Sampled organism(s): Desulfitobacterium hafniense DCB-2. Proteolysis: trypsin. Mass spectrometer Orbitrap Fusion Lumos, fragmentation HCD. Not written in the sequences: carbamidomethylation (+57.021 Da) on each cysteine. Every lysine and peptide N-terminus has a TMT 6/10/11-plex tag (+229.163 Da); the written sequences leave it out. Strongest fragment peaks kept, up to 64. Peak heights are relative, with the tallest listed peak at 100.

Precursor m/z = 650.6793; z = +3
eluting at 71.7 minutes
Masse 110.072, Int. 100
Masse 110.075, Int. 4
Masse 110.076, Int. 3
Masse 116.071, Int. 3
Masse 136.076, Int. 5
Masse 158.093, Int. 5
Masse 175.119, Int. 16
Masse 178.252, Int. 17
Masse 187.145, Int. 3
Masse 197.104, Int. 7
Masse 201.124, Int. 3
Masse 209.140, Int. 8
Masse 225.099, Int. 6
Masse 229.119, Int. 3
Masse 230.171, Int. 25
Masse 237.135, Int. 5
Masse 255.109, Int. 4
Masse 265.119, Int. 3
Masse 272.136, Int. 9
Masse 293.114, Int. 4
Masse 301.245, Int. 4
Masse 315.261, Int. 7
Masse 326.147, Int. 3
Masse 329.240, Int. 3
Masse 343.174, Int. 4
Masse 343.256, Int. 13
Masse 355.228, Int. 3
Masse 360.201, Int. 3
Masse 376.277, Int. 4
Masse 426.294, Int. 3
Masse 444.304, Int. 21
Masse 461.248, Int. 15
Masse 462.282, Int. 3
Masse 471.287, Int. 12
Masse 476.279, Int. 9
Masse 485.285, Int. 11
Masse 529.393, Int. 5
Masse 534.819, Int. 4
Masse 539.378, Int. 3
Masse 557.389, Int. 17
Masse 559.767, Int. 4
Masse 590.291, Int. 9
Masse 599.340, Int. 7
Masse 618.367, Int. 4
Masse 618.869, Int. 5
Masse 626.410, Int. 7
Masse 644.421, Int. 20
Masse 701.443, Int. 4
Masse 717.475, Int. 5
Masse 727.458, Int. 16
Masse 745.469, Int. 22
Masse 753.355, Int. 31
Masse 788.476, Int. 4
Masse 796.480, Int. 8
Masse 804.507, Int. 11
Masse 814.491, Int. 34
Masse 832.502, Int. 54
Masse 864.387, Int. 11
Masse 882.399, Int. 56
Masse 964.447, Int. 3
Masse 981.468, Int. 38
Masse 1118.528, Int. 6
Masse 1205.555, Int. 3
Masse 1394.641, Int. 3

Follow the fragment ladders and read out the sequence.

The 3+ precursor ion, m/z 650.6793, has neutral mass 1949.016 Da.

y fragments, read from the C-terminus, starting with one water and one proton (19.018):
y1 175.119: +156.101 = R
y3 360.201: +185.082 = possibly A + N, or G + Q
y4 461.248: +101.047 = T
y5 590.291: +129.043 = E
y6 753.355: +163.064 = Y
y7 882.399: +129.044 = E
y8 981.468: +99.069 = V
y9 1118.528: +137.060 = H
y10 1205.555: +87.027 = S
The whole peptide (MH+) lies 744.47 above the last y ion, matching an unread stretch

b series, read from the N-terminus, beginning at a proton (1.007):
b1 343.256: +342.249 = L/I with the terminal +229.16
b2 444.304: +101.048 = T
b3 557.389: +113.085 = L/I
b4 644.421: +87.032 = S
b5 745.469: +101.048 = T
b6 832.502: +87.033 = S

These singly charged ions give only part of the sequence: LTLSTSHVEYET[185.082 Da]R. L = Leu or Ile.

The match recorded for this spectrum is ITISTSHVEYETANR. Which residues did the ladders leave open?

Gap 185.082 -> AN (185.080)
Its calculated mass is 1949.006 Da, and the precursor gives 1949.016.

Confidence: 0.99
Fragment ions: 110.072 imm H, 136.076 imm Y, 158.093 y1-NH3, 175.119 y1, 197.104 SH-CO internal, 201.124 IS internal, 209.140 HV-CO internal, 225.099 SH internal, 229.119 VE internal, 230.171 tag ion, 237.135 HV internal, 265.119 EY-CO internal, 272.136 y2-NH3, 293.114 EY internal, 315.261 a1, 326.147 TSH internal, 343.174 y3-NH3, 343.256 b1, 360.201 y3, 426.294 b2-H2O, 444.304 b2, 461.248 y4, 476.279 b7-H2O++, 485.285 b7++, 529.393 a3, 534.819 b8++, 539.378 b3-H2O, 557.389 b3, 559.767 y9++, 590.291 y5, 599.340 b9++, 626.410 b4-H2O, 644.421 b4, 717.475 a5, 727.458 b5-H2O, 745.469 b5, 753.355 y6, 804.507 a6, 814.491 b6-H2O, 832.502 b6, 864.387 y7-H2O, 882.399 y7, 964.447 y8-NH3, 981.468 y8, 1118.528 y9, 1205.555 y10